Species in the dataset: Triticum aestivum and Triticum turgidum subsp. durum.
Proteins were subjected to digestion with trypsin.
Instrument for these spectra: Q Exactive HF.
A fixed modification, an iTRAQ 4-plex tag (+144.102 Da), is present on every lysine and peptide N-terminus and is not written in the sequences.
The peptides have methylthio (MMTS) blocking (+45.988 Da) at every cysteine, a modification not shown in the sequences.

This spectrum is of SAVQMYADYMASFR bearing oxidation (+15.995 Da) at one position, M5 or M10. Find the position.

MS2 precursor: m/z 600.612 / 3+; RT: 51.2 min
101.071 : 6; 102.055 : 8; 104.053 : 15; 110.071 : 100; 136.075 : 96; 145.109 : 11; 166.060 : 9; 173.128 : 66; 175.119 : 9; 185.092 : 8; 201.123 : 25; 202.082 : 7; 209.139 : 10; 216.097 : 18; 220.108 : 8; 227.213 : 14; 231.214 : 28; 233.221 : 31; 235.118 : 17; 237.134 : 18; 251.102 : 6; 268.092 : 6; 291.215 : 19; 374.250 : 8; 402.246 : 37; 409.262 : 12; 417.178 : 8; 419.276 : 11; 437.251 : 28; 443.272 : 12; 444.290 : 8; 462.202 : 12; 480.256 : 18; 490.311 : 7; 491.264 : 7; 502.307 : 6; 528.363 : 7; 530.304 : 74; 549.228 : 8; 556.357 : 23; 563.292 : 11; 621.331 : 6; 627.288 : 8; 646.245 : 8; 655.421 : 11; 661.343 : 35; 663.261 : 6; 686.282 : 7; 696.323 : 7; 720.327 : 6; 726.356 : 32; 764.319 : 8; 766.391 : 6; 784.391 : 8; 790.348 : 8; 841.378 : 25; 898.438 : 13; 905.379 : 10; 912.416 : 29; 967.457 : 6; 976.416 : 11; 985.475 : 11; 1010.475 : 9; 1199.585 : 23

The fragment evidence, b5 at 661.343, y7 at 905.379 and y8 at 976.416, agrees with M10 but not with M5. The position is M10, as in SAVQMYADYM(+15.99)ASFR.

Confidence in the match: 0.99
Annotation:
Y immonium 136.075
b4 530.304
b3 402.246
b5 661.343
y6-CH4SO 726.356
y8-CH4SO 912.416
y7-CH4SO 841.378
y4 480.256
M immonium 104.053
y8 976.416
y5-CH4SO 563.292
tag ion 145.109
y7 905.379
y1 175.119
b8 1010.475
a3 374.250
y5 627.288
y6 790.348
a4 502.307
Q immonium 101.071